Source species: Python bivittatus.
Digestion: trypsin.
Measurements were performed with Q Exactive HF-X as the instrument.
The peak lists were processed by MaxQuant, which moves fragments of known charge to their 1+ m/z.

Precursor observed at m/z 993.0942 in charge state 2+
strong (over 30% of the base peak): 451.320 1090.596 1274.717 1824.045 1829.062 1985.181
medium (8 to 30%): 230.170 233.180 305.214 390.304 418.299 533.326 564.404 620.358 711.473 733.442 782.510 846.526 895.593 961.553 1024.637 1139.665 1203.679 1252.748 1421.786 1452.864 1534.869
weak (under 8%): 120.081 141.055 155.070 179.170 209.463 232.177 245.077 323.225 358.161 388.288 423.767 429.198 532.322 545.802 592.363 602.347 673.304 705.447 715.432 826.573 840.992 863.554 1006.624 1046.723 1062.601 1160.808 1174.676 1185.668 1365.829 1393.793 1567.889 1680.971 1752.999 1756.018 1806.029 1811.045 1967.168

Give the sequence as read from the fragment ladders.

A neutral mass of 1984.174 Da follows from the precursor at m/z 993.0942 with charge 2+.

y series, read from the C-terminus, starting from water plus a proton (19.018):
y1 451.320: +432.302 = K(+304.21)
y2 564.404: +113.084 = L/I
y3 711.473: +147.069 = F
y4 782.510: +71.037 = A
y5 895.593: +113.083 = L/I
y6 1024.637: +129.044 = E
y7 1139.665: +115.028 = D
y8 1252.748: +113.083 = L/I
y9 1365.829: +113.081 = L/I
y10 1452.864: +87.035 = S
y11 1567.889: +115.025 = D
The gap from the last y ion to the whole peptide (MH+) is 417.29, which corresponds to L/I with the terminal +304.21

b series, N-terminal end first, starting from the mass of a proton (1.007):
b1 418.299: +417.292 = L/I with the terminal +304.21
b2 533.326: +115.027 = D
b3 620.358: +87.032 = S
b4 733.442: +113.084 = L/I
b5 846.526: +113.084 = L/I
b6 961.553: +115.027 = D
b7 1090.596: +129.043 = E
b8 1203.679: +113.083 = L/I
b9 1274.717: +71.038 = A
b10 1421.786: +147.069 = F
b11 1534.869: +113.083 = L/I
Gap from the last b ion to MH+ - H2O: 432.30 = K(+304.21)

Assigned peptide (+304.21)-IDSLLDELAFLK(+304.21), theoretical mass 1984.174 Da. The masses do not tell L from I, so that choice is not read from the ladders.

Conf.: 99%
Ions assigned: 120.081 is immonium F, 245.077 is int. DE, 305.214 is intact tag, 358.161 is int. LDE, 390.304 is a1, 418.299 is b1, 429.198 is int. DELA, 451.320 is y1, 533.326 is b2, 564.404 is y2, 592.363 is a3, 602.347 is b3-H2O, 620.358 is b3, 705.447 is a4, 711.473 is y3, 715.432 is b4-H2O, 733.442 is b4, 782.510 is y4, 846.526 is b5, 895.593 is y5, 961.553 is b6, 1006.624 is y6-H2O, 1024.637 is y6, 1062.601 is a7, 1090.596 is b7, 1139.665 is y7, 1185.668 is b8-H2O, 1203.679 is b8, 1252.748 is y8, 1274.717 is b9, 1365.829 is y9, 1393.793 is a10, 1421.786 is b10, 1452.864 is y10, 1534.869 is b11, 1567.889 is y11, 1985.181 is prec